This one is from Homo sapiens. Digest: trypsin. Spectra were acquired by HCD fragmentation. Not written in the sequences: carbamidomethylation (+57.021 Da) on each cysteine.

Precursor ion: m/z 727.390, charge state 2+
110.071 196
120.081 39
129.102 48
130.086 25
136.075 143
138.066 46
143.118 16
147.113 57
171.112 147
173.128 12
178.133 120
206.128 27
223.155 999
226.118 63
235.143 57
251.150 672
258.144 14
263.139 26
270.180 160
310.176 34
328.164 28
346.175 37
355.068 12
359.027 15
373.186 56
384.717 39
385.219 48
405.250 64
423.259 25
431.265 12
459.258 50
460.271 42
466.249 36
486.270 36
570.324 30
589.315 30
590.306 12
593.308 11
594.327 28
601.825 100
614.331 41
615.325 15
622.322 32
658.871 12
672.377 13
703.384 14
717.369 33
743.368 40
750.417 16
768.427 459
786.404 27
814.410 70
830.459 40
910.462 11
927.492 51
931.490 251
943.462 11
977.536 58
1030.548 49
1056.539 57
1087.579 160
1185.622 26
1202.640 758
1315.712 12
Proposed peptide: HIPQFLQEALEK with an M+1 precursor 90%
Modified residues: none
Formula: C67H105N17O19
Calculated mass: 1451.7773 Da
Intensity explained: 61%
Bond coverage: 8 of 11
Species: Homo sapiens
Fragment matches: 110.071 (H immonium); 120.081 (F immonium); 129.102 (y1-H2O); 130.086 (y1-NH3); 147.113 (y1); 223.155 (a2); 226.118 (int. PQ); 251.150 (b2); 258.144 (y2-H2O); 373.186 (int. PQF); 460.271 (y4); 486.270 (int. IPQF); 589.315 (y5); 593.308 (y10-NH3^2+); 601.825 (y10^2+); 614.331 (int. PQFLQ); 717.369 (y6); 743.368 (int. PQFLQE); 830.459 (y7); 977.536 (y8); 1087.579 (y9-H2O); 1185.622 (y10-NH3); 1202.640 (y10); 1315.712 (y11)